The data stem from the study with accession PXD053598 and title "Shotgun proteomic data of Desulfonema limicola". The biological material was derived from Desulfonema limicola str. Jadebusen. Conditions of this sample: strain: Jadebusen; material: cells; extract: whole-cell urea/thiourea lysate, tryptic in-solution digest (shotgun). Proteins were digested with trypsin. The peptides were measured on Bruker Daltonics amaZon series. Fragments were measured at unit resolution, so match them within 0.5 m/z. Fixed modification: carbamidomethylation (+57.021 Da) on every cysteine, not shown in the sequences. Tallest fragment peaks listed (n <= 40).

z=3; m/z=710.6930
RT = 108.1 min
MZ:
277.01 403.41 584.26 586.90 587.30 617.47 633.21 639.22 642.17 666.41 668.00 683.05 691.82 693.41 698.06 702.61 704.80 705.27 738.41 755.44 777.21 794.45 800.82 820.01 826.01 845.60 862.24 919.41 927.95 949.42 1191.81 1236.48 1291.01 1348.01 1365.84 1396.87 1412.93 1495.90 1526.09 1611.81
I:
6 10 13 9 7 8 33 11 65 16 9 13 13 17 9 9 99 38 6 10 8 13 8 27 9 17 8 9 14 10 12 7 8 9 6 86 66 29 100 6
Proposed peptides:
#1 EFSQIIENHGQVMNNLTR, probability 0.90
Calculated mass: 2129.0324 Da | Precursor error: +11.6 ppm | Bond coverage: 7 of 17 | Protein match: Phosphoenolpyruvate carboxykinase (ATP) (pckA, A0A975GEF4) | Order taken from the database: S3-Q4, E7-V12, N14-R18
Ions assigned: y(5) at 617.47, y(12) at 1412.93, y(13) at 1526.09, y(14)^2 at 820.01, y(17)^3 at 668.00, b(2) at 277.01, b(12)^2 at 691.82, y(12)-H2O^2 at 698.06, b(5)-H2O at 587.30, b(12)-H2O^2 at 683.05, b(11)-H2O^2 or y(11)-H2O^2 at 633.21, y(11)^2 or b(11)^2 at 642.17, b(16)^2 or y(16)^2 at 927.95, precursor-H2O^3 at 704.80